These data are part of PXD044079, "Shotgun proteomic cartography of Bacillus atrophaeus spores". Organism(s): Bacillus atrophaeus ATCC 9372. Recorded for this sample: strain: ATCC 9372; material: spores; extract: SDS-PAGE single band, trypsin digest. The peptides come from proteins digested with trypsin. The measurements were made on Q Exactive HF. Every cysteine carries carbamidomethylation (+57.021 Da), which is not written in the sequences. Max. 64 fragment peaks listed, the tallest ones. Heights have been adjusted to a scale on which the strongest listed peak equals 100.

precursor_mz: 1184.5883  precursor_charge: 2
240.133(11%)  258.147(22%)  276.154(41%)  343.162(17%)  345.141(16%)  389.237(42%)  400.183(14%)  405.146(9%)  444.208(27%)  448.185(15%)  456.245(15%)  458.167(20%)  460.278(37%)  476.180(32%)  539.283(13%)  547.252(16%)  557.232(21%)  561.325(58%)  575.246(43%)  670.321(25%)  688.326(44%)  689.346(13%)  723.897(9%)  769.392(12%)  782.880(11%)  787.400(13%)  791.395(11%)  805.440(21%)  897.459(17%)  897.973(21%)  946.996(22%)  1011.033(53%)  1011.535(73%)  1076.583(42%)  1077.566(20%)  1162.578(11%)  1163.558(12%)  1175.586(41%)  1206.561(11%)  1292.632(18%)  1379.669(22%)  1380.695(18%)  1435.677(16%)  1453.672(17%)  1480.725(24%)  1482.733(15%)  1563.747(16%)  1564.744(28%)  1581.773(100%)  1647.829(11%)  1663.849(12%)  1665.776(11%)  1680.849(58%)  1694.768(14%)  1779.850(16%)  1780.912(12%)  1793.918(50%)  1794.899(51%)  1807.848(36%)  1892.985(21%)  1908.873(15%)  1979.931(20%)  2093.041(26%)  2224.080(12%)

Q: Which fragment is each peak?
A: 276.154 = y2, 389.237 = y3, 460.278 = y4, 561.325 = y5, 805.440 = y7, 1076.583 = y9, 1292.632 = y11, 1379.669 = y12, 1480.725 = y13, 1581.773 = y14, 791.395 = y14^2, 1680.849 = y15, 1793.918 = y16, 897.459 = y16^2, 1892.985 = y17, 946.996 = y17^2, 1011.033 = y19^2, 405.146 = b4, 476.180 = b5, 575.246 = b6, 688.326 = b7, 787.400 = b8, 1563.747 = b15, 1694.768 = b16, 1807.848 = b17, 1908.873 = b18, 1979.931 = b19, 2093.041 = b20, 258.147 = y2-18, 1564.744 = y14-17, 782.880 = y14-17^2, 1663.849 = y15-17, 458.167 = b5-18, 557.232 = b6-18, 670.321 = b7-18, 769.392 = b8-18, 448.185 = a5, 547.252 = a6, 1779.850 = a17, 1175.586 = precursor-18^2, 343.162 = internal DGAV, 345.141 = internal TDGA, 1011.535 = y19^2 iso1

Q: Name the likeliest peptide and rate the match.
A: MTDGAVLVTTSTDRDMITALEK 0.99

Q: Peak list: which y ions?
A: y2, y3, y4, y5, y7, y9, y11, y12, y13, y14, y15, y16, y17 and y19.